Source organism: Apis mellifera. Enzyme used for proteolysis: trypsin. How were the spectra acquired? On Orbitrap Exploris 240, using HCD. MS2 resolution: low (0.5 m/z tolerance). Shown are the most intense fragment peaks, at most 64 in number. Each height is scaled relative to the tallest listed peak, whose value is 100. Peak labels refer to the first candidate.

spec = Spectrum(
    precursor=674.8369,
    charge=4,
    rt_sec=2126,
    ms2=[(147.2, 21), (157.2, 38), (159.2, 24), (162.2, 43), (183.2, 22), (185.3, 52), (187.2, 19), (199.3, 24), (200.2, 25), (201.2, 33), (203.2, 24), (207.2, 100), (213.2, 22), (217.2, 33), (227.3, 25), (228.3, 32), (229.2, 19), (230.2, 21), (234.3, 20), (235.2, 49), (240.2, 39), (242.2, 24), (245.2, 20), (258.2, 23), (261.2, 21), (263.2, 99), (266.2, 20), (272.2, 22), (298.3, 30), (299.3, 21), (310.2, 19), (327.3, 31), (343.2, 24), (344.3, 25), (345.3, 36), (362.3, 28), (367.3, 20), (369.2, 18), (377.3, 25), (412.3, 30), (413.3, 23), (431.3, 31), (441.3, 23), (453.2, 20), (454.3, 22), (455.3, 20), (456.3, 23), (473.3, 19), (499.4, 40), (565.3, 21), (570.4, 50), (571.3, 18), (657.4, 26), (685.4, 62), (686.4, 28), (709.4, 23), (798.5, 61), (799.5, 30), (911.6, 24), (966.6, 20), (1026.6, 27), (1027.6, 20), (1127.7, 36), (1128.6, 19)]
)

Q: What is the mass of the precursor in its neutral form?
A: First m/z − 1.00728, then × 4: 2695.318 Da.

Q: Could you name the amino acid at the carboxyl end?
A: Lysine, i.e. K.

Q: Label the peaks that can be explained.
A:
147.2 y1 +K
234.3 y2 +S
362.3 y3 +Q
499.4 y4 +H
570.4 y5 +A
685.4 y6 +D
343.2 y6²⁺
798.5 y7 +L
911.6 y8 +I
1026.6 y9 +D
1127.7 y10 +T
235.2 b2 +FS
657.4 b12²⁺
344.3 y3-H2O
345.3 y3-NH3
207.2 a2
217.2 b2-H2O or y2-NH3
571.3 y5 iso1
686.4 y6 iso1
799.5 y7 iso1
1027.6 y9 iso1
1128.6 y10 iso1

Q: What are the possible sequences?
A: FSGSILQHTDNLQQTDILDAHQSK
How sure: secure
Runners-up: none in contention

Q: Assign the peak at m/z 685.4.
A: m/z 685.4 is y6: the last 6 residues (DAHQSK), charge 1+.

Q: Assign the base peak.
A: The signal at m/z 207.2 is annotated a2: the first 2 residues (FS), charge 1+, minus CO.

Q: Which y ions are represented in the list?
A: y1, y2, y3, y4, y5, y6, y7, y8, y9 and y10.

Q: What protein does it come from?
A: Bee antiviral protein-1 (bap-1, A0A222LPT2), residues 409 to 432; the same sequence is also encoded elsewhere (other genes: 1).